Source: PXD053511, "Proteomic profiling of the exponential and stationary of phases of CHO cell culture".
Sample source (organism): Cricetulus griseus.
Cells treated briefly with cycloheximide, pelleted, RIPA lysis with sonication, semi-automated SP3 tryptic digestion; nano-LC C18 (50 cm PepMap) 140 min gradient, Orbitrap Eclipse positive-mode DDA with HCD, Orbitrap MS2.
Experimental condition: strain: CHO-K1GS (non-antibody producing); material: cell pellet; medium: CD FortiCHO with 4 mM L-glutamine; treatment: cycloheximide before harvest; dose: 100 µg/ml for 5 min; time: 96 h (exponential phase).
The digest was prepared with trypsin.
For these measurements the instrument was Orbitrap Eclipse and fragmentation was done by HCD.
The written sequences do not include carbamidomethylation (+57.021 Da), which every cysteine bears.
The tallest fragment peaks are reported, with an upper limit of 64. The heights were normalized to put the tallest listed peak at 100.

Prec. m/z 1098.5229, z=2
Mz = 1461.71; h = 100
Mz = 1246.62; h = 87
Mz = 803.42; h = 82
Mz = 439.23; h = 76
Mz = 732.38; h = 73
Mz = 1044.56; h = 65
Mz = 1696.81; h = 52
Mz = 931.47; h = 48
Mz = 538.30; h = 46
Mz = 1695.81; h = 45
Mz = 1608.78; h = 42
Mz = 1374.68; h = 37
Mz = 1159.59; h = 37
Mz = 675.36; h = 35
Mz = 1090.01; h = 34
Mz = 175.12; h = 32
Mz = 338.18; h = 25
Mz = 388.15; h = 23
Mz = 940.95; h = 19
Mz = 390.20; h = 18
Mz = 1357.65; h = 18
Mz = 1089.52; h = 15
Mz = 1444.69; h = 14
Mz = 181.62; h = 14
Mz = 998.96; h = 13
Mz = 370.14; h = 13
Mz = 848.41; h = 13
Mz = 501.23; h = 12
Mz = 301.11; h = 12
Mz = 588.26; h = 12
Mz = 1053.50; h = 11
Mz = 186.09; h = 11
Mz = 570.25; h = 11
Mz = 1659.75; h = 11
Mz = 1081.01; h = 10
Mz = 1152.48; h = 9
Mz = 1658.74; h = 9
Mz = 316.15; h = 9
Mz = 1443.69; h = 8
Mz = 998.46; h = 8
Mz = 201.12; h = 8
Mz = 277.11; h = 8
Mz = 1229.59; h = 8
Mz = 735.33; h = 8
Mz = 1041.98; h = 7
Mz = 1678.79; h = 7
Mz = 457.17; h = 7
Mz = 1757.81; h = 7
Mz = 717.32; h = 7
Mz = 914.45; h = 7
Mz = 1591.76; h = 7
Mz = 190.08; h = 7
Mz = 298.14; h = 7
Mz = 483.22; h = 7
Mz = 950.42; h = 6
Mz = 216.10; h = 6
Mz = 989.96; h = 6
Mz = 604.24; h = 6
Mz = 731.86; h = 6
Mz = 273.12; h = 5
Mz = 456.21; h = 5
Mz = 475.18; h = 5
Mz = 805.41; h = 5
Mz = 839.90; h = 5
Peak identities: 175.12 [y1 +R] | 338.18 [y2 +Y] | 439.23 [y3 +T] | 538.30 [y4 +V] | 675.36 [y5 +H] | 732.38 [y6 +G] | 803.42 [y7 +A] | 931.47 [y8 +Q] | 1044.56 [y9 +L] | 1159.59 [y10 +D] | 1246.62 [y11 +S] | 1374.68 [y12 +Q] | 1461.71 [y13 +S] | 1608.78 [y14 +F] | 1695.81 [y15 +S] | 848.41 [y15++] | 940.95 [y17++ +GQ] | 998.46 [y18++ +D] | 1041.98 [y19++ +S] | 201.12 [b2 +LS] | 316.15 [b3 +D] | 501.23 [b5 +GQ] | 588.26 [b6 +S] | 735.33 [b7 +F] | 950.42 [b9 +SQ] | 1152.48 [b11 +SD] | 1658.74 [b16] | 1757.81 [b17 +V] | 914.45 [y8-NH3] | 1229.59 [y11-NH3] | 1357.65 [y12-NH3] | 1443.69 [y13-H2O] | 1444.69 [y13-NH3] | 1591.76 [y14-NH3] | 1678.79 [y15-NH3] | 839.90 [y15-NH3++] | 989.96 [y18-NH3++] | 298.14 [b3-H2O] | 483.22 [b5-H2O] | 570.25 [b6-H2O] | 717.32 [b7-H2O] | 1089.52 [parent-H2O++] | 1090.01 [parent-NH3++] | 186.09 [internal GQ] | 216.10 [internal QS] | 273.12 [internal GQS] | 301.11 [internal DGQ] | 388.15 [internal SDGQ] | 998.96 [y18++ 13C] | 1659.75 [b16 13C] | 1696.81 [y15 13C]
Interpretation: LSDGQSFSQSDLQAGHVTYR
Estimated confidence: firm
Next best: none
Modified residues: none
Molecular formula: C93H142N28O34
Calculated monoisotopic mass: 2195.0243 Da
Mass error: +3.2 ppm
Share of listed intensity explained: 92%
Bonds covered: 18 of 19
Measured neutral mass: 2195.031 Da
Order not fixed by the main ion series: G4-Q5